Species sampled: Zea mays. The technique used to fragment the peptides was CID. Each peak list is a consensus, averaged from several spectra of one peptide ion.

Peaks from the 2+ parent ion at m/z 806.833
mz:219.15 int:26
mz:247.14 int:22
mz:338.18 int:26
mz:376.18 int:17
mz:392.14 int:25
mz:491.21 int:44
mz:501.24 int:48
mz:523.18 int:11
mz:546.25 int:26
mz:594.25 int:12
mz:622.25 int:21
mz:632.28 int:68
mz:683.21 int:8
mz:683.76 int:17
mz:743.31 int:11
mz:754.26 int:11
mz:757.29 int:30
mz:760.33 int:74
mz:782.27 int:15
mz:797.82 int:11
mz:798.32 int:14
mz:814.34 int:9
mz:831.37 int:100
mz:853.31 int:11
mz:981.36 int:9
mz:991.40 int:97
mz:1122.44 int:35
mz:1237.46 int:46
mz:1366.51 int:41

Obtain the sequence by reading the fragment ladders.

The 2+ precursor ion, m/z 806.833, has neutral mass 1611.651 Da.

Take water plus a proton (19.018) as the start and read the y series from the C-terminus:
y2 338.18: +319.16 = a mass that would fit R + Y
y3 501.24: +163.06 = Y
y4 632.28: +131.04 = M
y5 760.33: +128.05 = Q
y6 831.37: +71.04 = A
y ion 991.40: +160.03 = a mass that would fit C + G
y ion 1122.44: +131.04 = M
y ion 1237.46: +115.02 = D
y ion 1366.51: +129.05 = E
Delta mass, final y ion to intact peptide (MH+): 246.15 = a mass that would fit F + V

b series read N-terminus first; origin at a proton (1.007):
b2 247.14: +246.13 = a mass that would fit F + V
b3 376.18: +129.04 = E
b4 491.21: +115.03 = D
b5 622.25: +131.04 = M
b ion 782.27: +160.02 = a mass that would fit C + G
b ion 853.31: +71.04 = A
b ion 981.36: +128.05 = Q

So far the sequence reads (246.13 Da)EDM(160.02 Da)AQMY(319.16 Da), with masses in place of the unread parts.

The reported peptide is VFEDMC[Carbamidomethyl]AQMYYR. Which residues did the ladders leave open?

Gap 246.13 -> VF (246.137)
Gap 160.02 -> C[Carbamidomethyl] (160.031)
Gap 319.16 -> YR (319.164)
The peptide's calculated mass is 1611.652 Da.

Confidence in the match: confident
Peak labels: 338.18 = y2+, 501.24 = y3+, 632.28 = y4+, 760.33 = y5+, 831.37 = y6+, 991.40 = y7+, 1122.44 = y8+, 1237.46 = y9+, 1366.51 = y10+, 683.76 = y10++, 757.29 = y11++, 247.14 = b2+, 376.18 = b3+, 491.21 = b4+, 622.25 = b5+, 782.27 = b6+, 853.31 = b7+, 981.36 = b8+, 743.31 = y5-NH3+, 814.34 = y6-NH3+, 219.15 = a2+, 594.25 = a5+, 797.82 = p-H2O++, 392.14 = internal-FED, 523.18 = internal-FEDM, 798.32 = p-H2O++ 13C